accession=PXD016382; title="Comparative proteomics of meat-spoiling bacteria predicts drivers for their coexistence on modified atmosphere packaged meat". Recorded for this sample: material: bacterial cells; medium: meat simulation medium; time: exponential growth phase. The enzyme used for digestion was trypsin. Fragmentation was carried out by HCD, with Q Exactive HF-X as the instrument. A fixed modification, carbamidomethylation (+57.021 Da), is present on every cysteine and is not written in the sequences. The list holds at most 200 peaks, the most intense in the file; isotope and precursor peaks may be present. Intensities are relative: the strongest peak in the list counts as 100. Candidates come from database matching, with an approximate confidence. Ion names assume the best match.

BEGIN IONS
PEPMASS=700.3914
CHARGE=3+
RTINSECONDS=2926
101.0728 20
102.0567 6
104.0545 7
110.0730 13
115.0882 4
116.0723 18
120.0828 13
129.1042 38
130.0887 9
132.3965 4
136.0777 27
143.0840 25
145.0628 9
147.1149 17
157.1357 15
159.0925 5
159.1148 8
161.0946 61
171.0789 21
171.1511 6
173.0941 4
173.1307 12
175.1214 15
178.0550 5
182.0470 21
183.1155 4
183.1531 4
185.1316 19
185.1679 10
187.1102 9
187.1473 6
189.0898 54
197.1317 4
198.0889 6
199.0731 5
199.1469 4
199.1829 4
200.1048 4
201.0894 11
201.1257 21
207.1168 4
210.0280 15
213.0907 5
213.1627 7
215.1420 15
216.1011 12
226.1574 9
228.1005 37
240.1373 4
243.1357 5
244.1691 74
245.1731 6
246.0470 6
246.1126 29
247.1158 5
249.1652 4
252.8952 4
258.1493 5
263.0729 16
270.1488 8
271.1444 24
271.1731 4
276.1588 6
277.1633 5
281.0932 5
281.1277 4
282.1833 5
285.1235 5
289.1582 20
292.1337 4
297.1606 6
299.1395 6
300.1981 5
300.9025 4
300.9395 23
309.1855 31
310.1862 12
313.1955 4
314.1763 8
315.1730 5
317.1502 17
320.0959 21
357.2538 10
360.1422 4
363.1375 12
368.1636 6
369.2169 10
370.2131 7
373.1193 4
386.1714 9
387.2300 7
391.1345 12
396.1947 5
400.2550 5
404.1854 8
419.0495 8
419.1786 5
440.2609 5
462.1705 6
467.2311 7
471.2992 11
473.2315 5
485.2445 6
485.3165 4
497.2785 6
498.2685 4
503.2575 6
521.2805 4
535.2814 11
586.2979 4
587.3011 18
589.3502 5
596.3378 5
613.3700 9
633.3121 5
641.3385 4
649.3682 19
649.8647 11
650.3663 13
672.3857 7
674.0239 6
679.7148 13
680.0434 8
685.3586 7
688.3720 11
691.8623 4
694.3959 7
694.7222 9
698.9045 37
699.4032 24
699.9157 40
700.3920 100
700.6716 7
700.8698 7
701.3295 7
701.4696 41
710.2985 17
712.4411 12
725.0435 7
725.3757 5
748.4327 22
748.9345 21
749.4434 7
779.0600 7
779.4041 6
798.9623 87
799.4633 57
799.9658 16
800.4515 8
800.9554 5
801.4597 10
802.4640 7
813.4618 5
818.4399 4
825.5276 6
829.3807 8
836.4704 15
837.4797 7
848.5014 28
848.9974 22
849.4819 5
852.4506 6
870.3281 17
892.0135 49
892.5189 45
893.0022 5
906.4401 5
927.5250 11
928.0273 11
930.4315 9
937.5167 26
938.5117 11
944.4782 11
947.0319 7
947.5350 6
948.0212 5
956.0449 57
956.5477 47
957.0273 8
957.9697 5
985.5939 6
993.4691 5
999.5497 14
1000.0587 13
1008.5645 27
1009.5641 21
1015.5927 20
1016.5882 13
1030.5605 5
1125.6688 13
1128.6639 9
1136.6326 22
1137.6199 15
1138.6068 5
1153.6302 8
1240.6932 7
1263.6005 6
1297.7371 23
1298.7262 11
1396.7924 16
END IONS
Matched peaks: 147.1149 is y1+ | 244.1691 is y2+ | 357.2538 is y3+ | 485.3165 is y4+ | 613.3700 is y5+ | 712.4411 is y6+ | 825.5276 is y7+ | 1125.6688 is y10+ | 1240.6932 is y11+ | 1297.7371 is y12+ | 649.3682 is y12++ | 1396.7924 is y13+ | 748.4327 is y14++ | 798.9623 is y15++ | 848.5014 is y16++ | 892.0135 is y17++ | 927.5250 is y18++ | 956.0449 is y19++ | 999.5497 is y20++ | 189.0898 is b2+ | 246.1126 is b3+ | 317.1502 is b4+ | 404.1854 is b5+ | 503.2575 is b6+ | 129.1042 is y1-H2O+ | 130.0887 is y1-NH3+ | 226.1574 is y2-H2O+ | 596.3378 is y5-NH3+ | 947.0319 is y19-H2O++ | 171.0789 is b2-H2O+ | 228.1005 is b3-H2O+ | 299.1395 is b4-H2O+ | 386.1714 is b5-H2O+ | 485.2445 is b6-H2O+ | 586.2979 is b7-H2O+ | 685.3586 is b8-H2O+ | 161.0946 is a2+ | 694.3959 is p-H2O+++ | 700.3920 is p+++ | 145.0628 is int. SG | 159.1148 is int. SV-CO | 171.1511 is int. VV-CO | 173.1307 is int. VT-CO | 183.1155 is int. VT-H2O | 185.1679 is int. IV-CO | 187.1102 is int. SV | 198.0889 is int. SGA-H2O | 199.1469 is int. VV | 201.1257 is int. VT | 213.1627 is int. IV | 216.1011 is int. SGA | 240.1373 is int. ASV-H2O | 258.1493 is int. ASV | 282.1833 is int. VTV-H2O | 300.1981 is int. VTV | 315.1730 is int. GASV | 370.2131 is int. QQL | 387.2300 is int. SVTV | 101.0728 is immonium Q | 245.1731 is y2+ 13C | 247.1158 is b3+ 13C | 649.8647 is y12++ 13C | 650.3663 is y12++ 13C2 | 748.9345 is y14++ 13C | 799.4633 is y15++ 13C | 799.9658 is y15++ 13C2 | 848.9974 is y16++ 13C | 892.5189 is y17++ 13C | 928.0273 is y18++ 13C | 947.5350 is y19-H2O++ 13C | 956.5477 is y19++ 13C | 1000.0587 is y20++ 13C
Top hit: TSGASVTVVGDGDKIVQQLPK (confident)
Theoretical neutral mass: 2098.1270 Da
Mass error: +12.1 ppm
Cleavages seen: 18 of 20
Taxon: Brochothrix thermosphacta
Measured neutral mass: 2098.152 Da
Residues whose order the peaks leave open: G12-K14